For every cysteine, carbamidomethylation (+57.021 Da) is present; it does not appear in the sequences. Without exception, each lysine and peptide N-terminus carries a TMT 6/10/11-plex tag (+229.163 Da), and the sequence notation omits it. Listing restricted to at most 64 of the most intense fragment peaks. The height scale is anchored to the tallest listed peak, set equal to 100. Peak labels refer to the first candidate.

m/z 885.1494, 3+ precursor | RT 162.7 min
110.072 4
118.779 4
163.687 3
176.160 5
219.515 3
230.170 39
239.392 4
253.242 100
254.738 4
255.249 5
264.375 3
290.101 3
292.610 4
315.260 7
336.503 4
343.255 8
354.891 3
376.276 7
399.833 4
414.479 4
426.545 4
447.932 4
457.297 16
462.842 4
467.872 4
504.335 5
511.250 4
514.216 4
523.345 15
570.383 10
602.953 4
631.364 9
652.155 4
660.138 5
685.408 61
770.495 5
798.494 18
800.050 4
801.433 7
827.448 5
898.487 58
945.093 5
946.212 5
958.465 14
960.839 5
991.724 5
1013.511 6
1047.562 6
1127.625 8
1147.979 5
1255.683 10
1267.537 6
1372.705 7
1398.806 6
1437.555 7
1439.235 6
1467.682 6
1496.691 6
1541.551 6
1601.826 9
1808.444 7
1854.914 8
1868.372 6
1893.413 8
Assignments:
685.408: b4
898.487: y5
230.170: whole tag
798.494: b5
457.297: b2
523.345: y2
570.383: b3
631.364: int DGTK
343.255: b1
315.260: a1
376.276: y1
801.433: y4
1013.511: y6
770.495: a5
First choice: LNIDIPDDGTKDPYDFK
Est. probability: 99%
Mods: only the fixed ones; Chemical formula: C112[13C]12H192N23[15N]3O37; Precursor error: +0.3 ppm; Matched intensity: 42%; Backbone bonds with an ion: 10 of 16; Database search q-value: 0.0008; Protein: Kynurenine---oxoglutarate transaminase / cysteine-S-conjugate beta-lyase / glutamine (MGAL_10B066677, A0A8B6CIR3); Protein positions: 424-440; Precursor neutral mass: 2652.426 Da

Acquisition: Organism: Mytilus galloprovincialis. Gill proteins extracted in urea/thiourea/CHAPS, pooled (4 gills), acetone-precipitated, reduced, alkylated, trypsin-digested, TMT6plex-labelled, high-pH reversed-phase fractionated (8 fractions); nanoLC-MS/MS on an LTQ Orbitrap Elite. Recorded for this sample: run type: fraction series; material: gills; mixed conditions: control, solvent control (acetone) and TDCPP 10 µg/L at 7 and 28 days; extract: high pH reversed-phase peptide fraction; fraction: fraction 4. Digestion: trypsin. Source instrument: LTQ Orbitrap Elite.